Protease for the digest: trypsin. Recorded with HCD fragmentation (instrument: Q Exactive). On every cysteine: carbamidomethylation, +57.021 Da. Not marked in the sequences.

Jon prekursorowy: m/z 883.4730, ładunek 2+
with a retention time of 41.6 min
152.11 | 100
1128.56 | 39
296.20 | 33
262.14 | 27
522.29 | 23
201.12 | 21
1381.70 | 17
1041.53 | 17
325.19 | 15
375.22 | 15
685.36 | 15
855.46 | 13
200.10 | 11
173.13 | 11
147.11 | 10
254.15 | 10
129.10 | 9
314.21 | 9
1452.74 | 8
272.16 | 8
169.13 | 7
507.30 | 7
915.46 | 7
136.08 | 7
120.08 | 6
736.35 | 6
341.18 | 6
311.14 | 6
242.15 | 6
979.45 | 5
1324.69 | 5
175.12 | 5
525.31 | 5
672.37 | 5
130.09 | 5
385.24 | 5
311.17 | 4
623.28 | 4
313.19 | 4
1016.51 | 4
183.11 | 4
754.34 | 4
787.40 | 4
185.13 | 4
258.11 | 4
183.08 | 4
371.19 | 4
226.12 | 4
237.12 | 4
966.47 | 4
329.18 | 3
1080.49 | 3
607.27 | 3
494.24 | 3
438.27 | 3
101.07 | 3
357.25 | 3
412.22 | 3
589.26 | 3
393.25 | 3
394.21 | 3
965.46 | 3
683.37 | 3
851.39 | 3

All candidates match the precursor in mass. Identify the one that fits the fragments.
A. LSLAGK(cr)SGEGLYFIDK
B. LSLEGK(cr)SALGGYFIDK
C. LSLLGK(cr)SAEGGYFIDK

Select A (LSLAGK(cr)SGEGLYFIDK). Counting the matched b and y ions gives 14 for A, 8 for B and 8 for C.

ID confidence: high
Explained peaks:
1128.56  y10
296.20  b3-H2O
262.14  y2
522.29  y4
201.12  b2
1381.70  y12
1041.53  y9
325.19  int AGK(cr)
375.22  y3
685.36  y5
855.46  y7
173.13  a2
147.11  y1
254.15  int GK(cr)
129.10  y1-H2O
314.21  b3
1452.74  y13
272.16  int SLA
136.08  Y immonium
120.08  F immonium
341.18  int GK(cr)S
311.14  int YF
242.15  int LAG
1324.69  y11
130.09  y1-NH3
385.24  b4
183.11  b2-H2O
185.13  int LA
329.18  int SLAG
438.27  int LAGK(cr)
357.25  a4
412.22  int AGK(cr)S